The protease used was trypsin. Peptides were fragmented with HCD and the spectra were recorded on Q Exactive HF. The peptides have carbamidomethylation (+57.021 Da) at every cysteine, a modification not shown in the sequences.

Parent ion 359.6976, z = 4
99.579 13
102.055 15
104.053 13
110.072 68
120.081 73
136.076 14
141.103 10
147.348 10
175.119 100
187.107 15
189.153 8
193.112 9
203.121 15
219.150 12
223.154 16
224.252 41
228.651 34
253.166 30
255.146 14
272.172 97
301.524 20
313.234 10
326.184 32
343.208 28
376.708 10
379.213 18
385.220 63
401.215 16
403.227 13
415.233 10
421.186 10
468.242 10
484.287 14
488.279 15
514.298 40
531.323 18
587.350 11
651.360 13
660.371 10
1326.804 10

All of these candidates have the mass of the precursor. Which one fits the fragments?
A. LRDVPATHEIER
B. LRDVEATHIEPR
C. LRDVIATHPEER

B. Matches (b and y ions) = 4 for A, 10 for B and 4 for C.

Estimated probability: 0.99
Matched peaks: {"imm. E": 102.055, "imm. H": 110.072, "y1": 175.119, "b3^2": 193.112, "b2-17": 253.166, "y2-17": 255.146, "y2": 272.172, "y5^2": 326.184, "y6^2": 376.708, "b3": 385.220, "y3": 401.215, "b4": 484.287, "y4": 514.298, "y5": 651.360}
Further peaks fit a co-eluting peptide: FVAPEKVER, 3+, precursor 358.87. Ions: y3 403.227, b4 415.233, y4 531.323, y5 660.371